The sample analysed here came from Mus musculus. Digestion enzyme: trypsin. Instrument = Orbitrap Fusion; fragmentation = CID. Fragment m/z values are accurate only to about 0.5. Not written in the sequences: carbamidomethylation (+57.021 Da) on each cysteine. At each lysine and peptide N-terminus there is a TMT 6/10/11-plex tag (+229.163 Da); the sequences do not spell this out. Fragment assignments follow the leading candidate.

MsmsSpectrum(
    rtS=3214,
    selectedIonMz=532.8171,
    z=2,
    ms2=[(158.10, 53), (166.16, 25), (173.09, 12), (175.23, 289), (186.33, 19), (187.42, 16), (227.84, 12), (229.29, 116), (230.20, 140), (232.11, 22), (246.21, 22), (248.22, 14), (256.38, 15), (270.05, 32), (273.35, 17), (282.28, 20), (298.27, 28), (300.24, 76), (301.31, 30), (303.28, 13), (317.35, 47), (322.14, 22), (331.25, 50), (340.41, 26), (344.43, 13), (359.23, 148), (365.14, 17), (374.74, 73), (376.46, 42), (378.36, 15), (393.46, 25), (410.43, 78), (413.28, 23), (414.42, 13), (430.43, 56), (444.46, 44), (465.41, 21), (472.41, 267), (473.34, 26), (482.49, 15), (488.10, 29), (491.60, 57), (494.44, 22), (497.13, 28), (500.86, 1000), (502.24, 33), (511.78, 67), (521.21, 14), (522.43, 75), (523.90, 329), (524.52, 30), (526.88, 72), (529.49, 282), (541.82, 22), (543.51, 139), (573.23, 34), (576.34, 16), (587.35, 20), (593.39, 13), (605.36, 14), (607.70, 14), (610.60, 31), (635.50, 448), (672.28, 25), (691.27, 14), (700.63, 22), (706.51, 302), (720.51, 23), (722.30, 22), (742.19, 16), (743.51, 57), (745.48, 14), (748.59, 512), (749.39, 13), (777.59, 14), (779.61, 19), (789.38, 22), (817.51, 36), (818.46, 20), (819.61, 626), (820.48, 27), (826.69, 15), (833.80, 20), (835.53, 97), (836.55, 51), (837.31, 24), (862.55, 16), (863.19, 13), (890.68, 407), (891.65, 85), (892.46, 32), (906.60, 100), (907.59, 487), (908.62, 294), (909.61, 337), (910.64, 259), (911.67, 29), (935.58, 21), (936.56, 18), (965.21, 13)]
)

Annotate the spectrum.
  175.23 y1+
  246.21 y2+
  317.35 y3+
  430.43 y4+
  543.51 y5+
  706.51 y6+
  359.23 b1+
  522.43 b2+
  635.50 b3+
  748.59 b4+
  819.61 b5+
  890.68 b6+
  229.29 y2-NH3+
  300.24 y3-NH3+
  331.25 a1+
  494.44 a2+
  523.90 parent-H2O++
  820.48 b5+ isotope
  891.65 b6+ isotope

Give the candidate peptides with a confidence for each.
{"EYLLAAR": "99%"}